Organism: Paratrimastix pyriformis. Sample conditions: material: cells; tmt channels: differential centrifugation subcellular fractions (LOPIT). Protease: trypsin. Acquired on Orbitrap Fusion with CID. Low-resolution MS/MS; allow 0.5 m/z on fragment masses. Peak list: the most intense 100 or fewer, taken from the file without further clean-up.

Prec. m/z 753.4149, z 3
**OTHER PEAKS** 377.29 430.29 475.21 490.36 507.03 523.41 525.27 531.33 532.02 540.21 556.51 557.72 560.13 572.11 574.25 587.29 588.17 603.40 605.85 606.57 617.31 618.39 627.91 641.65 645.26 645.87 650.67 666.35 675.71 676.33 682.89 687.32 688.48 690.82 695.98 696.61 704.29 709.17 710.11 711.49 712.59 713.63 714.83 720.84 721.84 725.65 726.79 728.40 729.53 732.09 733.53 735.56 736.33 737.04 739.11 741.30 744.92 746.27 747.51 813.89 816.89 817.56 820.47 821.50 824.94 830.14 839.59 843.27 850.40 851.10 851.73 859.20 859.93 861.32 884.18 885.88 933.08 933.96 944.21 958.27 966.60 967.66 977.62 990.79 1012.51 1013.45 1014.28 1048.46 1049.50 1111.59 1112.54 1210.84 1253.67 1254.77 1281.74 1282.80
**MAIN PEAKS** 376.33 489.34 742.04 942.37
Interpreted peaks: 376.33 is y1 | 377.29 is y1 M+1 | 430.29 is b2 | 489.34 is y2 | 490.36 is y2 M+1 | 507.03 is b7++ | 556.51 is b8++ | 605.85 is b9++ | 617.31 is y3 | 618.39 is y3 M+1 | 641.65 is b10++ | 687.32 is b4 | 746.27 is y4 | 817.56 is y5 | 942.37 is b15++ | 977.62 is y6 | 1012.51 is b7 | 1048.46 is y7 | 1111.59 is b8 | 1112.54 is b8 M+1 | 1281.74 is b10 | 1282.80 is b10 M+1
Putative peptide: [TMT6plex]-SLPC[Carbamidomethyl]PEVVVAC[Carbamidomethyl]AEQLK[TMT6plex]
How sure: 99%
Modifications: a TMT 6/10/11-plex tag on the N-terminus, carbamidomethylation on C4, carbamidomethylation on C11 and a TMT 6/10/11-plex tag on K16
Elemental formula: C93[13C]8H170N22[15N]2O29S2
Mass error: +0.6 ppm
Matched intensity: 46%
Backbone bonds with an ion: 11 of 15
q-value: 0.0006
From protein: Ubiquitin carboxyl-terminal hydrolase 7 ICP0-binding domain-containing protein (PAPYR_10743, A0ABQ8UAZ0)
Position in protein: 176-191
Organism: Paratrimastix pyriformis
Neutral mass: 2257.223 Da
Order not fixed by the main ion series: S1-L2, P3-C4, P5-V7